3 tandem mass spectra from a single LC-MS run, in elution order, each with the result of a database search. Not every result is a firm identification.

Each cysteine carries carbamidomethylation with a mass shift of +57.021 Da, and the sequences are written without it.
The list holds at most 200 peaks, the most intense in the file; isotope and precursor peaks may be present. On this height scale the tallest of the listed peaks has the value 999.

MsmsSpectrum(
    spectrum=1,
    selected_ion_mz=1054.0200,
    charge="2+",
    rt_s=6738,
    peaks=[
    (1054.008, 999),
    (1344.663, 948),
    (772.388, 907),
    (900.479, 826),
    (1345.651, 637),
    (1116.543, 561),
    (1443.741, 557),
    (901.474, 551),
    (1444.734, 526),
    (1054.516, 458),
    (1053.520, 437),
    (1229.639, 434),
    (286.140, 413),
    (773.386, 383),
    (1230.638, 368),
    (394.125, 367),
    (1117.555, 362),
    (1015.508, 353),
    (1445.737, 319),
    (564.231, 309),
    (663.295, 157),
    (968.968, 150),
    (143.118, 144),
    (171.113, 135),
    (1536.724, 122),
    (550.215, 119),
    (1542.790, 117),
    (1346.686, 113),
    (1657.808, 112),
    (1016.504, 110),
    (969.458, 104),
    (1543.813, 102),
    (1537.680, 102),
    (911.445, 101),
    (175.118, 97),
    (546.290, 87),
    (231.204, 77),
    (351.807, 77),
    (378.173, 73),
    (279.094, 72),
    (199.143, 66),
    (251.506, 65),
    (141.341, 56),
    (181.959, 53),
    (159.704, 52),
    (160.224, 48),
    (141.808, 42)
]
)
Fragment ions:
175.118 → y1
546.290 → y4
772.388 → y6
900.479 → y7
1015.508 → y8
1116.543 → y9
1229.639 → y10
1344.663 → y11
1443.741 → y12
1542.790 → y13
1657.808 → y14
171.113 → b2
286.140 → b3
564.231 → b5
663.295 → b6
143.118 → a2
1053.520 → prec 2+
199.143 → internal-VV
394.125 → internal-DYD
773.386 → y6 isotope
1016.504 → y8 isotope
1117.555 → y9 isotope
1230.638 → y10 isotope
1444.734 → y12 isotope
1445.737 → y12 2nd isotope
Possible peptides:
  GIDYDVVDLTDKPEEIER at M+1 (prob. 99%)

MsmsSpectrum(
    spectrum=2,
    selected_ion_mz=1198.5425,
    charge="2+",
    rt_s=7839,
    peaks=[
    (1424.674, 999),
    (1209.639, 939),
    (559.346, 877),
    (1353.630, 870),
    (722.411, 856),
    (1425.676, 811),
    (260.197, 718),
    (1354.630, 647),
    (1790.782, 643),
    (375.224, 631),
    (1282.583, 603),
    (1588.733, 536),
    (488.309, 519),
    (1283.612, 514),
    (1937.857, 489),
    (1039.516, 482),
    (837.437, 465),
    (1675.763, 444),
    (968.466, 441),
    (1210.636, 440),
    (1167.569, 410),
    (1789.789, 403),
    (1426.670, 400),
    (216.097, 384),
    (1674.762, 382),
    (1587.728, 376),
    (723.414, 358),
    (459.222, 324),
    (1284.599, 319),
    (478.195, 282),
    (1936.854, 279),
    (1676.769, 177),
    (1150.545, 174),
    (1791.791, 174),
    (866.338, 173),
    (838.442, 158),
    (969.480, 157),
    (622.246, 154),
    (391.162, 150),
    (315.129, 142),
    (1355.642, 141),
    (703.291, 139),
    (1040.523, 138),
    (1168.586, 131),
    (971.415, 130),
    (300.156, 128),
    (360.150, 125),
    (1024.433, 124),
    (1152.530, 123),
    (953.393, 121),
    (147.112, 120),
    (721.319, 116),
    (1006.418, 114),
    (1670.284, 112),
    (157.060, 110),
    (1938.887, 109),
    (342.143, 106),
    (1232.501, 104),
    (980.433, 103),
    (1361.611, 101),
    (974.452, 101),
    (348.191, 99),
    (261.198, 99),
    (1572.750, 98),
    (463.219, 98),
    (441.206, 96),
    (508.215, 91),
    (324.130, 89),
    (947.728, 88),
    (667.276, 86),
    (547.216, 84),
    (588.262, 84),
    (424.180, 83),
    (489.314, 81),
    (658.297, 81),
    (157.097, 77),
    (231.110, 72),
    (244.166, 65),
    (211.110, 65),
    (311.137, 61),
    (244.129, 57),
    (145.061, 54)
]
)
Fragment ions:
147.112 → y1
260.197 → y2
375.224 → y3
488.309 → y4
559.346 → y5
722.411 → y6
837.437 → y7
968.466 → y8
1039.516 → y9
1167.569 → y10
1282.583 → y11
1353.630 → y12
1424.674 → y13
1587.728 → y14
1674.762 → y15
1789.789 → y16
1936.854 → y17
157.097 → b2
244.129 → b3
459.222 → b5
721.319 → b7
971.415 → b9
1150.545 → y10-NH3
441.206 → b5-H2O
703.291 → b7-H2O
953.393 → b9-H2O
1024.433 → b10-H2O
145.061 → internal-GS
216.097 → internal-SQ
300.156 → internal-ALD
315.129 → internal-ADQ
348.191 → internal-YAL
360.150 → internal-GSSQ
391.162 → internal-QFD
463.219 → internal-DYAL
478.195 → internal-SQFD
261.198 → y2 isotope
489.314 → y4 isotope
723.414 → y6 isotope
838.442 → y7 isotope
1040.523 → y9 isotope
1354.630 → y12 isotope
1355.642 → y12 2nd isotope
1425.676 → y13 isotope
1426.670 → y13 2nd isotope
1588.733 → y14 isotope
1675.763 → y15 isotope
1676.769 → y15 2nd isotope
1790.782 → y16 isotope
1791.791 → y16 2nd isotope
1937.857 → y17 isotope
Possible peptides:
  VGSSQFDSYAADQAMDYALDLK at M+1 (prob. 99%)

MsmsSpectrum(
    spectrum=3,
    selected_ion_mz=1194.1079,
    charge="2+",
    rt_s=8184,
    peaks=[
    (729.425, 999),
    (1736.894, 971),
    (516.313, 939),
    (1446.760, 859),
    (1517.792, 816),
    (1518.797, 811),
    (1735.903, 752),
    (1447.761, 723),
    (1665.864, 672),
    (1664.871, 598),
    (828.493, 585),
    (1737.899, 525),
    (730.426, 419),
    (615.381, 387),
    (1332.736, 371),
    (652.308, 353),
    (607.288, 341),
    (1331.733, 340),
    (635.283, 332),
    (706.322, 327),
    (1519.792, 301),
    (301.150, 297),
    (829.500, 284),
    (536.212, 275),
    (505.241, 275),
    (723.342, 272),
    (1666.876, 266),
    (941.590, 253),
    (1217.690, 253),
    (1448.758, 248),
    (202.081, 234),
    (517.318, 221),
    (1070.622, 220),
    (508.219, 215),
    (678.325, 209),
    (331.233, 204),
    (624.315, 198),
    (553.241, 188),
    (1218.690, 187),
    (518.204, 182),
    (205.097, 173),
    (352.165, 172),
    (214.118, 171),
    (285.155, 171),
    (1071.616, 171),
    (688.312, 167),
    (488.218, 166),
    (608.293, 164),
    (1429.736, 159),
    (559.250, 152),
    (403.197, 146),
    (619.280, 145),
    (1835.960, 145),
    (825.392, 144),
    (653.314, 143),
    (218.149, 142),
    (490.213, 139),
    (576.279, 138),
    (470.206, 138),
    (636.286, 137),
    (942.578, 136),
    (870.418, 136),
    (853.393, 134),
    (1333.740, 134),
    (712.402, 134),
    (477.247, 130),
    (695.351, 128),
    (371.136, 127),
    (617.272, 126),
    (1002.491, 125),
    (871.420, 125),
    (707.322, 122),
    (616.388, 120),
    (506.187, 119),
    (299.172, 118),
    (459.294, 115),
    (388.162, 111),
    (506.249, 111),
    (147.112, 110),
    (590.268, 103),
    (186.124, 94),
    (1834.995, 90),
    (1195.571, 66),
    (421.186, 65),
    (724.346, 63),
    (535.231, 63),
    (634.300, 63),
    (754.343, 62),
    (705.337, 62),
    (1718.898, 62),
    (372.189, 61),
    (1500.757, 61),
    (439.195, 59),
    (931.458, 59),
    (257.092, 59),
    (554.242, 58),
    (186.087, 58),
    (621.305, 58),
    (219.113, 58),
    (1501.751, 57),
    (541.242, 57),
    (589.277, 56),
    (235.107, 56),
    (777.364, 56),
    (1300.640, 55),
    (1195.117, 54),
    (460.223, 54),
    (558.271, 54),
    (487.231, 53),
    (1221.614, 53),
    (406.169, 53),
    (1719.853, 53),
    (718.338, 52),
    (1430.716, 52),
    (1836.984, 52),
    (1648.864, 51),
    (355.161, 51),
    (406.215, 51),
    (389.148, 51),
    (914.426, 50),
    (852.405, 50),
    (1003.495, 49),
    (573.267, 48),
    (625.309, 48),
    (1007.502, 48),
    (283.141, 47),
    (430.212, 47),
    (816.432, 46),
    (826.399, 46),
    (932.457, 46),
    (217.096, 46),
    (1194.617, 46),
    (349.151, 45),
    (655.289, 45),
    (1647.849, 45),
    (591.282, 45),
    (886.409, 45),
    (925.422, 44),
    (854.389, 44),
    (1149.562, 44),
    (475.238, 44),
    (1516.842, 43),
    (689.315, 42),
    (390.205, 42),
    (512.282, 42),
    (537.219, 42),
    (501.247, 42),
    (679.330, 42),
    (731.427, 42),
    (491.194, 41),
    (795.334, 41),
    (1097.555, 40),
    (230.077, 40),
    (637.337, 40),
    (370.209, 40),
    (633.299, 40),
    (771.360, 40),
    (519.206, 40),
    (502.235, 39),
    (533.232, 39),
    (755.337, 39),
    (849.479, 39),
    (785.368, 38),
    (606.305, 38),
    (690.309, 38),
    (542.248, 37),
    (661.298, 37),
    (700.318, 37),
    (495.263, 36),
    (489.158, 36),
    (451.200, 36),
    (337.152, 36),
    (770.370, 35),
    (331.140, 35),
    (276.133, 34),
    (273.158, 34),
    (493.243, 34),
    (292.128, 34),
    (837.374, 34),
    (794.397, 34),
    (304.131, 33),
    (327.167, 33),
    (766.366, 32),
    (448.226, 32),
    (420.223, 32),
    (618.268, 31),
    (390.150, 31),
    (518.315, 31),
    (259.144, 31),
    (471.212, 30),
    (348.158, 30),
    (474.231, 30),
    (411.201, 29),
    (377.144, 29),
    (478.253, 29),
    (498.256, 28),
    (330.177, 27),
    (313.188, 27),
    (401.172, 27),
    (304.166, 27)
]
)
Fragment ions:
147.112 → y1
218.149 → y2
331.233 → y3
459.294 → y4
516.313 → y5
615.381 → y6
729.425 → y7
828.493 → y8
1070.622 → y10
1217.690 → y11
1331.733 → y12
1446.760 → y13
1517.792 → y14
1664.871 → y15
1735.903 → y16
205.097 → b2
352.165 → b3
439.195 → b4
553.241 → b5
652.308 → b6
723.342 → b7
870.418 → b8
712.402 → y7-NH3
1429.736 → y13-NH3
1500.757 → y14-NH3
1647.849 → y15-NH3
421.186 → b4-H2O
535.231 → b5-H2O
536.212 → b5-NH3
634.300 → b6-H2O
635.283 → b6-NH3
705.337 → b7-H2O
706.322 → b7-NH3
852.405 → b8-H2O
853.393 → b8-NH3
411.201 → a4
624.315 → a6
695.351 → a7
186.087 → internal-GQ
186.124 → internal-NV-CO
202.081 → internal-SN
214.118 → internal-NV
217.096 → internal-FS-H2O
219.113 → internal-AF
230.077 → internal-N[+0.9840]N
235.107 → internal-FS
283.141 → internal-SNV-H2O
285.155 → internal-NVA
292.128 → internal-GFS
299.172 → internal-GQL
301.150 → internal-SNV
313.188 → internal-VNV
331.140 → internal-FSN-H2O
349.151 → internal-FSN
370.209 → internal-VNVG
372.189 → internal-SNVA
377.144 → internal-N[+0.9840]NF
390.205 → internal-FEI
406.169 → internal-GFSN
506.187 → internal-N[+0.9840]NFE
517.318 → y5 isotope
537.219 → b5-NH3 isotope
554.242 → b5 isotope
616.388 → y6 isotope
636.286 → b6-NH3 isotope
653.314 → b6 isotope
707.322 → b7-NH3 isotope
724.346 → b7 isotope
730.426 → y7 isotope
731.427 → y7 2nd isotope
829.500 → y8 isotope
854.389 → b8-NH3 isotope
871.420 → b8 isotope
1071.616 → y10 isotope
1218.690 → y11 isotope
1332.736 → y12 isotope
1333.740 → y12 2nd isotope
1447.761 → y13 isotope
1448.758 → y13 2nd isotope
1501.751 → y14-NH3 isotope
1518.797 → y14 isotope
1519.792 → y14 2nd isotope
1648.864 → y15-NH3 isotope
1665.864 → y15 isotope
1666.876 → y15 2nd isotope
1736.894 → y16 isotope
1737.899 → y16 2nd isotope
Possible peptides:
  FGFSNVAFAN[+0.9840]NFEIVNVGQLAK (prob. 75%)
  FGFSNVAFANN[+0.9840]FEIVNVGQLAK (prob. 20%)
The peaks do not settle the modification site.

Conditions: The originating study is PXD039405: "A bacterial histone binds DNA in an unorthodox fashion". Experimental condition: organism: Bdellovibrio bacteriovorus; material: cells; extract: whole cell extract; method: Q Exactive, HCD, 120 min gradient. Protease used: trypsin. Note that fragmentation was by HCD.